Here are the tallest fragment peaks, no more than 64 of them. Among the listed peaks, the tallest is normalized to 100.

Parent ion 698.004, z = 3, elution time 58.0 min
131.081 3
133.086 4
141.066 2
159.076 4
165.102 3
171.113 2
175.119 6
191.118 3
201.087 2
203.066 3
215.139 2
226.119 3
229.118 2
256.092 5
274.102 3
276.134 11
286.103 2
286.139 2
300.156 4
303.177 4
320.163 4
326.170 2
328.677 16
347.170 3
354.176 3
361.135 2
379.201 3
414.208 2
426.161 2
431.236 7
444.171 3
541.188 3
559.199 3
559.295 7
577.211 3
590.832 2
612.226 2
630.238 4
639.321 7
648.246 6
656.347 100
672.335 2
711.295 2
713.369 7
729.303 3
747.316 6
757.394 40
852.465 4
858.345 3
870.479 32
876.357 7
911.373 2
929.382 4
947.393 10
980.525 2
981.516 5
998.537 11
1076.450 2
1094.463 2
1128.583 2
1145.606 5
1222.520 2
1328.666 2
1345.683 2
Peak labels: 175.119 is y1; 303.177 is y2; 431.236 is y3; 559.295 is y4; 656.347 is y5; 328.677 is y5++; 757.394 is y6; 379.201 is y6++; 870.479 is y7; 998.537 is y8; 1145.606 is y9; 1345.683 is y11; 159.076 is b2; 274.102 is b3; 361.135 is b4; 577.211 is b6; 648.246 is b7; 747.316 is b8; 876.357 is b9; 947.393 is b10; 1094.463 is b11; 1222.520 is b12; 414.208 is y3-NH3; 639.321 is y5-NH3; 320.163 is y5-NH3++; 852.465 is y7-H2O; 980.525 is y8-H2O; 981.516 is y8-NH3; 1128.583 is y9-NH3; 1328.666 is y11-NH3; 141.066 is b2-H2O; 256.092 is b3-H2O; 444.171 is b5-H2O; 559.199 is b6-H2O; 630.238 is b7-H2O; 729.303 is b8-H2O; 858.345 is b9-H2O; 929.382 is b10-H2O; 1076.450 is b11-H2O; 131.081 is a2; 171.113 is internal AV; 201.087 is internal EA; 203.066 is internal SD; 215.139 is internal LT; 226.119 is internal PQ; 229.118 is internal VE; 276.134 is internal FQ; 286.139 is internal DAV; 300.156 is internal AVE; 347.170 is internal AFQ; 354.176 is internal PQQ
Rank 1: ASDSTDAVEAFQLTPQQQR
Conf.: very strong
PTMs: none
Monoisotopic mass: 2090.9869 Da
Cleavages seen: 16 of 18
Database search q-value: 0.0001
Source protein: E3 ubiquitin-protein ligase UHRF2 (Uhrf2, Q7TMI3)
Location: 681-699
Taxon: Mus musculus
Order taken from the database: A1-S2, T5-D6

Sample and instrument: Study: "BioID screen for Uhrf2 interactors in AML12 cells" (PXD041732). Species sampled: Mus musculus. Experimental condition: strain: AML12; material: hepatocyte cell line cells; genotype: doxycycline-inducible Uhrf2-BioID; treatment: doxycycline + MG-132; dose: doxycycline 10 ug/ml, MG-132 5 uM; medium: DMEM, 10% FBS, 1% penicillin/streptomycin, 50 uM biotin; extract: streptavidin pull-down of biotinylated proteins. Peptides were produced with trypsin as the protease. MS/MS acquired on Q Exactive HF.